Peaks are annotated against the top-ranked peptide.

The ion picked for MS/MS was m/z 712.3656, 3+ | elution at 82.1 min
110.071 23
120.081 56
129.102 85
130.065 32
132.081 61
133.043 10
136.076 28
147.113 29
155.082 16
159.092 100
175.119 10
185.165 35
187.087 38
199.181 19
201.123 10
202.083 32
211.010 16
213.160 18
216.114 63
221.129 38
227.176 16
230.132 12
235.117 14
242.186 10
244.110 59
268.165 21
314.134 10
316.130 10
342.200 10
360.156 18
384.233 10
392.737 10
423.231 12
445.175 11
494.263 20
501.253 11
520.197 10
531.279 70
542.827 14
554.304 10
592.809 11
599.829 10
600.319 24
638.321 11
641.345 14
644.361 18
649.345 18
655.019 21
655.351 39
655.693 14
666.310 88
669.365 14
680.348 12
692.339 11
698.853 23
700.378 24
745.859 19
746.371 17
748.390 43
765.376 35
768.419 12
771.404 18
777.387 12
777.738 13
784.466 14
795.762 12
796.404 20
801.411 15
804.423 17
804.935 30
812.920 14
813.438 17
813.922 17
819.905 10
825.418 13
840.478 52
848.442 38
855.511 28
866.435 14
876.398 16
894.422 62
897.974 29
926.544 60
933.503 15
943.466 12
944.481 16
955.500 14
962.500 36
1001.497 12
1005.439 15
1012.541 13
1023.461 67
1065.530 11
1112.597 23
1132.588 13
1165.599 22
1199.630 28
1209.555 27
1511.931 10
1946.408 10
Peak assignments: {"Imm-W": 159.092, "y6": 666.310, "y1-H2O": 129.102, "y9": 1023.461, "y8": 894.422, "b9": 926.544, "Imm-F": 120.081, "y7": 765.376, "y1": 147.113, "b8": 855.511, "y10": 1209.555, "y4": 494.263, "a2": 199.181, "y8-H2O": 876.398, "b2": 227.176, "y9-H2O": 1005.439, "b15-NH3 2+": 812.920, "b7": 784.466, "y3": 423.231, "internal WEE": 445.175, "b7 2+": 392.737, "b7-NH3 2+": 384.233}
Peptide matches: {"ILKPNFAAAWEEVGDAFEK": 0.99}
Modifications: none
Formula: C100H147N23O29
Calculated mass: 2134.0735 Da
Precursor error: +0.7 ppm
Share of listed intensity explained: 33%
Cleavages seen: 11 of 18
Protein: Coatomer subunit gamma-2 (Copg2, Q9QXK3)
Location: 764-782
Protein's organism: Mus musculus
Neutral mass: 2134.075 Da

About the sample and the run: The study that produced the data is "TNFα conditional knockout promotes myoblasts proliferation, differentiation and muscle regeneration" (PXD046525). Sample source (organism): Mus musculus. The sample: material: primary myoblasts; genotype: floxed control (Tnf flox); time: 2 days differentiation; extract: nuclear protein fraction. Cleaved with trypsin. Mass spectrometer Orbitrap Exploris 480, fragmentation HCD.